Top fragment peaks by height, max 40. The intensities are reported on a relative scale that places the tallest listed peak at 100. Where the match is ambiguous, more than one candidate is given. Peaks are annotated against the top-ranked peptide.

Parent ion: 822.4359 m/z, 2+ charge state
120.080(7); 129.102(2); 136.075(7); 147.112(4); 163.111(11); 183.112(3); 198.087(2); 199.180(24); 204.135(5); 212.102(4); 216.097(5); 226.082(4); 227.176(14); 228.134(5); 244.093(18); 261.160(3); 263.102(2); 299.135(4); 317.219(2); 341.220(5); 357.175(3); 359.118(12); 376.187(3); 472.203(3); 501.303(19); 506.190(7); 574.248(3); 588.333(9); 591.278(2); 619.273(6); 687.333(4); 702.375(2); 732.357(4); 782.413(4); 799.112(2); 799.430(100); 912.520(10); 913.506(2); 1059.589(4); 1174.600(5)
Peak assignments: 147.112 (y1 +K), 204.135 (y2 +G), 317.219 (y3 +L), 501.303 (y5 +PS), 588.333 (y6 +S), 702.375 (y7 +N), 799.430 (y8 +P), 912.520 (y9 +I), 1059.589 (y10 +F), 1174.600 (y11 +D), 227.176 (b2 +LL), 341.220 (b3 +N), 732.357 (b6 +EDF), 129.102 (y1-H2O), 782.413 (y8-NH3), 199.180 (a2), 212.102 (internal-PN), 216.097 (internal-NE-CO), 226.082 (internal-NE-H2O), 228.134 (internal-LN), 244.093 (internal-NE), 261.160 (internal-FI), 263.102 (internal-DF), 299.135 (internal-PNS), 357.175 (internal-LNE), 359.118 (internal-NED), 376.187 (internal-DFI), 472.203 (internal-LNED), 506.190 (internal-NEDF), 120.080 (Imm-F)
Proposed peptide: LLNEDFIPNSPSLGK
Estimated confidence: confident, 99%
PTMs: none; Chemical formula: C74H118N18O24; Monoisotopic mass: 1642.8566 Da; Share of listed intensity explained: 87%; Cleavages seen: 12 of 14; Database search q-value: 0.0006

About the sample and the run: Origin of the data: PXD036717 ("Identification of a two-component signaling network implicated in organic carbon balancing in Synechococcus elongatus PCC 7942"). Sample species: Synechococcus elongatus PCC 7942 = FACHB-805. Experimental condition: strain: PCC 7942; material: cells; genotype: sucrose export strain (CscB-SPS); extract: streptavidin-enriched biotinylated proteins; comparison: RpaA-APEX2 bait versus parent strain without fusion. Protease: trypsin. Instrument | Q Exactive. Peaks come from MaxQuant's processed lists, in which most multiply charged fragments are given as 1+.